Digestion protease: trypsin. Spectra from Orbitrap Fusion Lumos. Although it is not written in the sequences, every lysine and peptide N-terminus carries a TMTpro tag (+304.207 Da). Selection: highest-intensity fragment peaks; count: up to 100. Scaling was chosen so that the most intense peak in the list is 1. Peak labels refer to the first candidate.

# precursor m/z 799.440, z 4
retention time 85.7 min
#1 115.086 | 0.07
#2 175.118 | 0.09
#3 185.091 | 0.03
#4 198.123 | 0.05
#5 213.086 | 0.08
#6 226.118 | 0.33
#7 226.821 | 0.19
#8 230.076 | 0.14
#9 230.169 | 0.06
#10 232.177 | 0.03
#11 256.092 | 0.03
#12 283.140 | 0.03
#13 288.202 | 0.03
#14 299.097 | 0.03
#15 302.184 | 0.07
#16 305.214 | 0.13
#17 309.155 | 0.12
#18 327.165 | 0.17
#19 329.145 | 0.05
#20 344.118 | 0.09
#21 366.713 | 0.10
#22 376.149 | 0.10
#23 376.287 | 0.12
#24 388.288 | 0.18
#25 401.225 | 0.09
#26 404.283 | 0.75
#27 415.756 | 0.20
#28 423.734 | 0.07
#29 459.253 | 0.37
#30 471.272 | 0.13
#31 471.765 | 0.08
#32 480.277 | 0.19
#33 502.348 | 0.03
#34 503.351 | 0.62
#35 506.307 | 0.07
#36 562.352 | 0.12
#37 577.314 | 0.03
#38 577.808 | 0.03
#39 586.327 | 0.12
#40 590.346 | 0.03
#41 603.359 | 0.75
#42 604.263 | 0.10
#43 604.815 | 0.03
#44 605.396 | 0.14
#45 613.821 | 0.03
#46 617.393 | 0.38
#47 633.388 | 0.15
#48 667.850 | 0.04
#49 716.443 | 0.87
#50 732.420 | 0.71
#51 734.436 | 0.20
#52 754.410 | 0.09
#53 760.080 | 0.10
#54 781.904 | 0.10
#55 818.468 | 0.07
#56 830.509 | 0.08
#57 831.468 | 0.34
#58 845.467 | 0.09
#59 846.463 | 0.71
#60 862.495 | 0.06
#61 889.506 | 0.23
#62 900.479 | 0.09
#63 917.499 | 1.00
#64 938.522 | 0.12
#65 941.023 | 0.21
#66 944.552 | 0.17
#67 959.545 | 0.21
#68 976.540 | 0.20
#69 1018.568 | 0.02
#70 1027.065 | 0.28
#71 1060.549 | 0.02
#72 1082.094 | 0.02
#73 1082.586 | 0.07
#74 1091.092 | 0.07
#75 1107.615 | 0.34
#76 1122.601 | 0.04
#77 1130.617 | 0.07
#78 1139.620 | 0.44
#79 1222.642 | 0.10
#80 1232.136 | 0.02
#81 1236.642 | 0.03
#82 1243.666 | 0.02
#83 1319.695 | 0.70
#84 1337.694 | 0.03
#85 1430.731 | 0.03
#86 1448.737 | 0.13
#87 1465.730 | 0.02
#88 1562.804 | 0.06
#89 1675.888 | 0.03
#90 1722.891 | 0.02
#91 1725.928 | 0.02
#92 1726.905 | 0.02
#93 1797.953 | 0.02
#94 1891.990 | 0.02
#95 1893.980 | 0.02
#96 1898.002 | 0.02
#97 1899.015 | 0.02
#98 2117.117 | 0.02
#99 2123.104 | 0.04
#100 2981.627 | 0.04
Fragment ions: y1 = 175.118, int PD-CO = 185.091, int PQ-CO = 198.123, int PD = 213.086, int PQ = 226.118, int ND = 230.076, int NAP = 283.140, y2 = 288.202, y5^2 = 302.184, cleaved tag = 305.214, int PQT-H2O = 309.155, int PQT = 327.165, int VND = 329.145, int NDN = 344.118, int PDY = 376.149, a1 = 376.287, b1 = 404.283, b2 = 503.351, y4 = 506.307, int KE = 562.352, y5-NH3 = 586.327, y5 = 603.359, int PDYLD = 604.263, int TAK = 605.396, b3 = 617.393, int AKE = 633.388, y6 = 716.443, b4 = 732.420, int TAKE = 734.436, y17^3 = 760.080, a5 = 818.468, int PQTAK = 830.509, y7 = 831.468, b5 = 846.463, a6 = 889.506, b6-NH3 = 900.479, b6 = 917.499, b12^2 = 938.522, y13^2 = 941.023, y8 = 944.552, int PQTAKE = 959.545, y14^2 = 976.540, y15^2 = 1027.065, y16-H2O^2 = 1082.094, y16-NH3^2 = 1082.586, y16^2 = 1091.092, y9 = 1107.615, y17-H2O^2 = 1130.617, y17^2 = 1139.620, y10 = 1222.642, b9 = 1243.666, y11 = 1319.695, y21-H2O^2 = 1337.694, y12-H2O = 1430.731, y12 = 1448.737
Top hit: VVNDNAPQTAKEPDYLDIPAFLR [almost certain, 99%]
Calculated monoisotopic mass: 3193.7269 Da; Bond coverage: 21 of 22; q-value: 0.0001; Stretches of unproven order: A20-F21